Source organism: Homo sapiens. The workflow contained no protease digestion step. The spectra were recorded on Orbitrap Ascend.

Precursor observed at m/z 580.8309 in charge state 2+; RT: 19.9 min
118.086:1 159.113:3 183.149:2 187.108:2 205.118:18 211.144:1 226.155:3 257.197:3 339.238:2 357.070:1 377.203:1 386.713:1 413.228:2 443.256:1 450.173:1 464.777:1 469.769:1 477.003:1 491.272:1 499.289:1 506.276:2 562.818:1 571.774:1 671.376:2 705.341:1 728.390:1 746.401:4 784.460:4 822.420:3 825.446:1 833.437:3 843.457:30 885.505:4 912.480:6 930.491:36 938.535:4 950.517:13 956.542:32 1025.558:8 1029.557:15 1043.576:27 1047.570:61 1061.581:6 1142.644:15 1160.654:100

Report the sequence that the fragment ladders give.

The precursor has m/z 580.8309 and charge 2+, which gives a neutral mass of 1159.647 Da.

Stepping through the y ions from the C-terminus, beginning from water plus a proton (19.018):
y1 118.086: +99.068 = V
y2 205.118: +87.032 = S
y4 377.203: +172.085 = a gap that may be A + T (this step gives no order)
y(n) 822.420: +445.217 = an unassigned stretch
y(n) 950.517: +128.097 = K
y(n) 1047.570: +97.053 = P
Last y ion to whole peptide (MH+): 113.08 = L/I

b ladder as read from the N-terminus, with a proton (1.007) as the base:
b2 211.144: +210.137 = a gap that may be L/I + P (this step gives no order)
b3 339.238: +128.094 = K
b(n) 784.460: +445.222 = an unassigned stretch
b(n) 885.505: +101.045 = T
b(n) 956.542: +71.037 = A
b(n) 1043.576: +87.034 = S
MH+ - H2O - last b ion: 99.07 = V

These singly charged ions give only part of the sequence: LPK[445.222 Da]TASV. Read L as L or I.

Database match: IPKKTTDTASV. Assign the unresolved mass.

445.222: KTTD, 445.217 by calculation
Whole peptide: calculated 1159.645 Da, measured 1159.647.

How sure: 0.99
Ions assigned: 118.086 y1 | 183.149 a2 | 187.108 y2-18 | 205.118 y2 | 211.144 b2 | 226.155 internal-PK | 257.197 internal-KK | 339.238 b3 | 377.203 y4 | 443.256 b8^2+ | 469.769 b9-18^2+ | 671.376 internal-PKKTTD | 784.460 b7 | 822.420 y8 | 885.505 b8 | 938.535 b9-18 | 950.517 y9 | 956.542 b9 | 1025.558 b10-18 | 1029.557 y10-18 | 1043.576 b10 | 1047.570 y10 | 1160.654 prec